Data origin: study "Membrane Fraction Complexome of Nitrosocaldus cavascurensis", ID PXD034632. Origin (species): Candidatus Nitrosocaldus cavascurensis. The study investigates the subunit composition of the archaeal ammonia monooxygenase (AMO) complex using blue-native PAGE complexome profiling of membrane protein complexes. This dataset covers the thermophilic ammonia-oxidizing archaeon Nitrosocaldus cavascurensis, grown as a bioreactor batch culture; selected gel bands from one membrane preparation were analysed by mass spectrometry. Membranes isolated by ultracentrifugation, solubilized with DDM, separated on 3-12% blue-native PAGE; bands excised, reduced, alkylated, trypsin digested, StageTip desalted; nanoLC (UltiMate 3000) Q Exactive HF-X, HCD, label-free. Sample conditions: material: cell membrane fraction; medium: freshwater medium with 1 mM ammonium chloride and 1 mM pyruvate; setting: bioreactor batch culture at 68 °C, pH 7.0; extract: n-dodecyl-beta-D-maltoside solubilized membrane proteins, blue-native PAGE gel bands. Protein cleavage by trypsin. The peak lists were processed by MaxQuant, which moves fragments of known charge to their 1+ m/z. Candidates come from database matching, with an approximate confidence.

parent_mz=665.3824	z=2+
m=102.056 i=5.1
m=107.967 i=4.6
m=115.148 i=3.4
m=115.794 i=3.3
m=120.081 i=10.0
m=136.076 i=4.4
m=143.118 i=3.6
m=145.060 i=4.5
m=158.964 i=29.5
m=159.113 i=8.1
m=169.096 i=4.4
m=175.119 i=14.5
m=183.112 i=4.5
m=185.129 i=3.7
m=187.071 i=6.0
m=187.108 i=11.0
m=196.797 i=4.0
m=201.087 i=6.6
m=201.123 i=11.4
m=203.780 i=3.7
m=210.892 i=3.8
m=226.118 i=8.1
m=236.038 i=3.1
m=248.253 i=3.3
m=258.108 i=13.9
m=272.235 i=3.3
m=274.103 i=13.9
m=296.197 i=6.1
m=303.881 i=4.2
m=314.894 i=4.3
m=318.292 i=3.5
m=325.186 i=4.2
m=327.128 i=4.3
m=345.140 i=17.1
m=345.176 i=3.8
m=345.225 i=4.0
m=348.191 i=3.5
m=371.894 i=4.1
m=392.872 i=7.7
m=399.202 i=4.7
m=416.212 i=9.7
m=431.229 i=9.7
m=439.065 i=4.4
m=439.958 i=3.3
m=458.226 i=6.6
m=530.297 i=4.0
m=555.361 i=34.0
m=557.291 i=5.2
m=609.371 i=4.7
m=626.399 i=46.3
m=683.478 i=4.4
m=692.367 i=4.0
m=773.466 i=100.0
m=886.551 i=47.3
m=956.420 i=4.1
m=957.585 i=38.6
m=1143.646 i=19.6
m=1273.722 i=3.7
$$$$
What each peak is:
175.119: y1 +R
345.225: y3 +GL
555.361: y5 +PL
626.399: y6 +A
773.466: y7 +F
886.551: y8 +L
957.585: y9 +A
1143.646: y11 +GE
187.108: b2 +VS
557.291: b6
609.371: y6-NH3
169.096: b2-H2O
226.118: b3-H2O
159.113: a2
145.060: internal-SG
185.129: internal-AL
187.071: internal-GE
201.087: internal-EA
258.108: internal-GEA
274.103: internal-SGE
345.140: internal-SGEA
102.056: immonium E
120.081: immonium F
Possible identities:
1. VSGEALFAPLGLR (firm, 99%)
Mods: none; Formula: C61H100N16O17; Explained intensity: 69%; Bonds covered: 8 of 12; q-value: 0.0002; From protein: Putative radical SAM domain protein (NCAV_0882, A0A2K5AR36); Location: 53-65; Organism: Candidatus Nitrosocaldus; Precursor neutral mass: 1328.750 Da; Order not fixed by the main ion series: V1-S2, G3-E4, P9-L10, G11-L12